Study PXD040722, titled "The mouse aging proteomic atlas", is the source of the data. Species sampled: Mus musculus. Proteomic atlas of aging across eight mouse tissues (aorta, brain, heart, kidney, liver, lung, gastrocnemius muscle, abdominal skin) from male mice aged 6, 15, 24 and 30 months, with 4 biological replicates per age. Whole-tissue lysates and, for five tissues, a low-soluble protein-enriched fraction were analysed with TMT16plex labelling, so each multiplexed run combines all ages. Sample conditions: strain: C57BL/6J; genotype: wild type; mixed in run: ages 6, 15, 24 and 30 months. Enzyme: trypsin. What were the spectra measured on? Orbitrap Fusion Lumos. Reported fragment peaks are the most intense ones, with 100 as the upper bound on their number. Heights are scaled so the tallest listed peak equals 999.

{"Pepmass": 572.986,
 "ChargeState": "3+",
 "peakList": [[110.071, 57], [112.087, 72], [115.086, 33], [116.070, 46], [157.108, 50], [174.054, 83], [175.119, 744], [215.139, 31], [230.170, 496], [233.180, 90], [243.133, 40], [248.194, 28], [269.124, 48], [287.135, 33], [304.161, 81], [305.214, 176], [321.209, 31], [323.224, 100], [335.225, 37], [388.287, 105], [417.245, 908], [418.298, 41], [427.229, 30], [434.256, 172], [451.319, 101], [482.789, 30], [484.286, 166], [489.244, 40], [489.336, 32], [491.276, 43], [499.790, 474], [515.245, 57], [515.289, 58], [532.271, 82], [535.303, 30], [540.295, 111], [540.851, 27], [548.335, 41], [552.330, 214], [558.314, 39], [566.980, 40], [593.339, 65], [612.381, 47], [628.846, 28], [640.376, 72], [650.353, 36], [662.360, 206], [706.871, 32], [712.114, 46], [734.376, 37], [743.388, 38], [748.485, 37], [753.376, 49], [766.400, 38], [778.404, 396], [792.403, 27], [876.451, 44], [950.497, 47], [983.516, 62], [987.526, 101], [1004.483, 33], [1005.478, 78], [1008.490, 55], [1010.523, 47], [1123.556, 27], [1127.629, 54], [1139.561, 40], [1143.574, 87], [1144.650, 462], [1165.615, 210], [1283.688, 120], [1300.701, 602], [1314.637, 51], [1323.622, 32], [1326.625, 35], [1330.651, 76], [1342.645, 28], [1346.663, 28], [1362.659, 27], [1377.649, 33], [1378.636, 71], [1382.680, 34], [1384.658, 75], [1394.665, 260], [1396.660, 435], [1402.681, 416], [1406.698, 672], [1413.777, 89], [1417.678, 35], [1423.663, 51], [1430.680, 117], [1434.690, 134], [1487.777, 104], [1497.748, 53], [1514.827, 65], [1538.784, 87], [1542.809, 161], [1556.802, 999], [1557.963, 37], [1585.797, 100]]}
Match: (tmtpro)-ETW(diox)K(tmtpro)DIER
Assignment confidence: 90%
Could also be: none in contention
Monoisotopic mass: 1715.9339 Da; Intensity explained: 29%; Source protein: Thiol S-methyltransferase TMT1B (Tmt1b, Q9DD20); Protein positions: 207-214; Species: Mus musculus
Peak labels: imm. R-NH3 at 112.087; y1-H2O at 157.108; y1 at 175.119; y2-NH3 at 287.135; y2 at 304.161; cleaved tag at 305.214; y3 at 417.245; b1 at 434.256; y5^2+ at 482.789; y4-NH3 at 515.245; y4 at 532.271; b2 at 535.303; prec-H2O^3+ at 566.980; b4^2+ at 593.339; b3 at 753.376; int(W(diox)K(tmtpro)D) at 766.400; y6-NH3 at 1165.615; y7 at 1283.688; b5 at 1300.701; b6 at 1413.777